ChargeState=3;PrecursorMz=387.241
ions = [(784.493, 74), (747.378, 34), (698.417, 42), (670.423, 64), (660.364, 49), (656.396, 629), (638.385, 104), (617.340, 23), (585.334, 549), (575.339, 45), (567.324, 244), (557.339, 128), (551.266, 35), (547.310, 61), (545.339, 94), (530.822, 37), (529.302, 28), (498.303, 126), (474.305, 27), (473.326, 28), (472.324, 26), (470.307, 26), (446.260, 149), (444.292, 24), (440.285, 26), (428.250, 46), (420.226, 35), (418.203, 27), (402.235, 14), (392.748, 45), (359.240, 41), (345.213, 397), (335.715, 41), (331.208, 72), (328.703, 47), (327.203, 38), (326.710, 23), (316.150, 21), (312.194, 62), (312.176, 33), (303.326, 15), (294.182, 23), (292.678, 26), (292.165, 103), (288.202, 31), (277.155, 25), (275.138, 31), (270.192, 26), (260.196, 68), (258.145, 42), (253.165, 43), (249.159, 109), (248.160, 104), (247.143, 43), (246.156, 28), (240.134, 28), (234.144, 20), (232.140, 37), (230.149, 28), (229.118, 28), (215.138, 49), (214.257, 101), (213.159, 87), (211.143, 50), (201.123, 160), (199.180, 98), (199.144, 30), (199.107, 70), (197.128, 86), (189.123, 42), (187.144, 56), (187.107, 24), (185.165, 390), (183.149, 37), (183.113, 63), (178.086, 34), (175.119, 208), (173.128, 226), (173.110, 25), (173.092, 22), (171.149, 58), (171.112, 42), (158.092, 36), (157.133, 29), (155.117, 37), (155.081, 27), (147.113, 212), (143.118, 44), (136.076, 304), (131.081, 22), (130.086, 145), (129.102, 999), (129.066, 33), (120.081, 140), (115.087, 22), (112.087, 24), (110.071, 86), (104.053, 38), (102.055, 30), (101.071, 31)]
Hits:
- VLYKPITPTK 50%
- VLYKPLTPTK 50%
The I/L forms fit the peaks equally well.
Neutral mass: 1158.701 Da
Annotated peaks for the first candidate:
- y1 +K, 147.113
- y2 +T, 248.160
- y3 +P, 345.213
- y3 2+, 173.110
- y4 +T, 446.260
- y6 +PI, 656.396
- y6 2+, 328.703
- y7 +K, 784.493
- y7 2+, 392.748
- y9 2+ +LY, 530.822
- b2 +VL, 213.159
- y1-H2O, 129.102
- y1-NH3, 130.086
- y2-H2O, 230.149
- y3-H2O, 327.203
- y4-H2O, 428.250
- y6-H2O, 638.385
- b5-NH3 2+, 292.678
- b9-H2O 2+, 498.303
- a2, 185.165
- internal-PIT-H2O, 294.182
- internal-PIT, 312.194
- internal-KPIT, 440.285
- Y immonium, 136.076

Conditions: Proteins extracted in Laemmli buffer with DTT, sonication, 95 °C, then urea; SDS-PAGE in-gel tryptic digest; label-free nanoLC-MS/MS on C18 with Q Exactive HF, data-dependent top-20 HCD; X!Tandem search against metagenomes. Sample conditions: organism: microbial mat metagenome (Epsilon- and Gammaproteobacteria); material: filamentous microbial biofilm; setting: shallow-water marine gas vent, about 3 m depth; extract: total protein, Laemmli buffer and urea, in-gel trypsin digest; method: label-free nanoLC-MS/MS, C18, Q Exactive HF, data-dependent acquisition. enzyme=trypsin.